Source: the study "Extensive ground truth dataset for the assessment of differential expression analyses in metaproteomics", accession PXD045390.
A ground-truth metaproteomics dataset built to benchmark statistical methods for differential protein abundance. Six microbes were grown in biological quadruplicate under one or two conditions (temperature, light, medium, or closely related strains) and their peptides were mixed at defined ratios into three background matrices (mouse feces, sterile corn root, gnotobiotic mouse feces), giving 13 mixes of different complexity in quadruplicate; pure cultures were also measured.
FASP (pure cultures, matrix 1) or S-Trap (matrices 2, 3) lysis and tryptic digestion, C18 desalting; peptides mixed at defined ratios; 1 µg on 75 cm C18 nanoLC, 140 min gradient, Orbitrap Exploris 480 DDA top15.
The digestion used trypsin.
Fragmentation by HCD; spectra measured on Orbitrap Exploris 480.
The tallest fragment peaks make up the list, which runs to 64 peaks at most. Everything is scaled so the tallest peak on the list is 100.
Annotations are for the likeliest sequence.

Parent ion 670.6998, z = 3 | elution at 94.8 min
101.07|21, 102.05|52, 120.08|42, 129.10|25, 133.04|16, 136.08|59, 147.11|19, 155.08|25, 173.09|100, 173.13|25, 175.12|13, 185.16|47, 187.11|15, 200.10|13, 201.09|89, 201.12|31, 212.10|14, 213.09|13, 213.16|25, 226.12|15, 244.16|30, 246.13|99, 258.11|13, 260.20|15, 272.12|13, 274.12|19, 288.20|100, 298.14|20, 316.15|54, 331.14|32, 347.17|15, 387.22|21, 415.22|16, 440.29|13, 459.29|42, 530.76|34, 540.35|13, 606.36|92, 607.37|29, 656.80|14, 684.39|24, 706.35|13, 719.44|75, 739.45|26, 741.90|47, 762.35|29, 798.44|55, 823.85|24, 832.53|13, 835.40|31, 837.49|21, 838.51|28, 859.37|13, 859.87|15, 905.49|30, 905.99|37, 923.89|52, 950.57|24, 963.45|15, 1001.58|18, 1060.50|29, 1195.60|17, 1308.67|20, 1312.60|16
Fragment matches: y1 +R = 175.12, y2 +I = 288.20, y12++ = 684.39, y13++ +D = 741.90, y14++ +I = 798.44, y16++ +DV = 905.49, b2 +VT = 201.12, b3 +D = 316.15, b4 +V = 415.22, b3-H2O = 298.14, a2 = 173.13, a4 = 387.22, imm E = 102.05, y16++ isotope = 905.99
Putative peptide: VTDVIDSTLPAERPLDIR
Chance of being right: 90%
Precursor error: -0.9 ppm
Matched intensity: 26%
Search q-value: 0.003
Neutral mass: 2009.078 Da
Order not fixed by the main ion series: V1-T2, S7-D16